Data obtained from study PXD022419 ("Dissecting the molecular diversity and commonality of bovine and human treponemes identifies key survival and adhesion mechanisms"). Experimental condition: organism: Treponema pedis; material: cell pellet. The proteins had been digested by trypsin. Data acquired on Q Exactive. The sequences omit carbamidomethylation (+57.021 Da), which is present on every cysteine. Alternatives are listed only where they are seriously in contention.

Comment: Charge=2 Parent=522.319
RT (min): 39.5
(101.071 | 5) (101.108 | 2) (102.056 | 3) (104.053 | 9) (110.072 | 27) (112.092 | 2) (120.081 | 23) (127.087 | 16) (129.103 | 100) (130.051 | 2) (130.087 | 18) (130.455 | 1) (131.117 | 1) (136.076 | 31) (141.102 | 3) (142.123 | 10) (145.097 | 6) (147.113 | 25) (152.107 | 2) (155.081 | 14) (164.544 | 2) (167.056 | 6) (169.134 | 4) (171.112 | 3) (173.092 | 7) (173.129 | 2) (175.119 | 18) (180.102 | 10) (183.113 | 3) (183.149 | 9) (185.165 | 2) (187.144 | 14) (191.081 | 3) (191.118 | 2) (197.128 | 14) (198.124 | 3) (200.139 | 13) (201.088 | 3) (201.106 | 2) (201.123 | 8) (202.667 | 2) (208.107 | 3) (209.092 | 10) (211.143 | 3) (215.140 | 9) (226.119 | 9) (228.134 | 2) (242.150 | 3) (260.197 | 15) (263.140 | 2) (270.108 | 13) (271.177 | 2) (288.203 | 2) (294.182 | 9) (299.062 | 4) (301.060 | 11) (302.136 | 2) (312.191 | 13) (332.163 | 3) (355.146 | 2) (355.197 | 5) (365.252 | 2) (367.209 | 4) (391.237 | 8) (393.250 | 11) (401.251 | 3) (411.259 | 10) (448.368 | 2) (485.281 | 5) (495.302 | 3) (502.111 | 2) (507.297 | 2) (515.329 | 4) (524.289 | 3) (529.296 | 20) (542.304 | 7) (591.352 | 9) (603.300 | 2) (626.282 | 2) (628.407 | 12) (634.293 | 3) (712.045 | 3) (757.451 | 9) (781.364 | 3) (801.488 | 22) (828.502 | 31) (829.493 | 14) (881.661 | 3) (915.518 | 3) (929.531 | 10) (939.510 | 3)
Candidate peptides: {"KNPITVMLK": "99%"}
Chemical formula: C47H86N12O12S
Calculated monoisotopic mass: 1042.6209 Da
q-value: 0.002
From protein: Sodium/dicarboxylate symporter (TPE_0759, S5ZT12)
Observed mass: 1042.623 Da
Stretches of unproven order: K1-N2, P3-I4, T5-V6
Marked peaks: 101.108 = a1, 104.053 = immonium M, 129.103 = y1-H2O, 130.087 = y1-NH3, 147.113 = y1, 226.119 = b2-NH3, 260.197 = y2, 391.237 = y3, 401.251 = y7^2, 591.352 = y5, 801.488 = y7